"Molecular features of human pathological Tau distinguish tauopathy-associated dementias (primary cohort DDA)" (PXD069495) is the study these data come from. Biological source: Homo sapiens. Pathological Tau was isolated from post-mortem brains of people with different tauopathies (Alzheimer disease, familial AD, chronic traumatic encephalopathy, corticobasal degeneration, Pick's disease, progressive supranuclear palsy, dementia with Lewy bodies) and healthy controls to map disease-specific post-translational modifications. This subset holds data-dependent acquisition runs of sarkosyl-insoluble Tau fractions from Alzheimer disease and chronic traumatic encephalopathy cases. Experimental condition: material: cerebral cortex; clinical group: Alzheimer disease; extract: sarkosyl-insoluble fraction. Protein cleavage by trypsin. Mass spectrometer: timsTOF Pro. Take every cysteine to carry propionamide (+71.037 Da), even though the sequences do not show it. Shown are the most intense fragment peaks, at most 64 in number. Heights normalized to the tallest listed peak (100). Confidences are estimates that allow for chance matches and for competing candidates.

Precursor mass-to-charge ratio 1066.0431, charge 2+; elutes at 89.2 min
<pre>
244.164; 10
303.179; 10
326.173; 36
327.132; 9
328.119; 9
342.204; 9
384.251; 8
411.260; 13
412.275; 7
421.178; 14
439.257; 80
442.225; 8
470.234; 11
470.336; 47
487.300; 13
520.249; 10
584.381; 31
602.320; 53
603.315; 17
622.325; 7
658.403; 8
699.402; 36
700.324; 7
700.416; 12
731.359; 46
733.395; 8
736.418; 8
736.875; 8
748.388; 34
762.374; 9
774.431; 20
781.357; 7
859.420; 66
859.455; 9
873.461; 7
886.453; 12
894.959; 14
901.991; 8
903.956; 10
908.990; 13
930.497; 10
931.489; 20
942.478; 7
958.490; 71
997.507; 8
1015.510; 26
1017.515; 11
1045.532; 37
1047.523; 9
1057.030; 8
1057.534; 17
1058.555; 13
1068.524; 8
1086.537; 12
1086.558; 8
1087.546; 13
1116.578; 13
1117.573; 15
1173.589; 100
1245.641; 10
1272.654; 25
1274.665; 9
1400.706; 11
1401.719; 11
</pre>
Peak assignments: nothing assigned
Top candidate: no reliable match
Precursor neutral mass: 2130.072 Da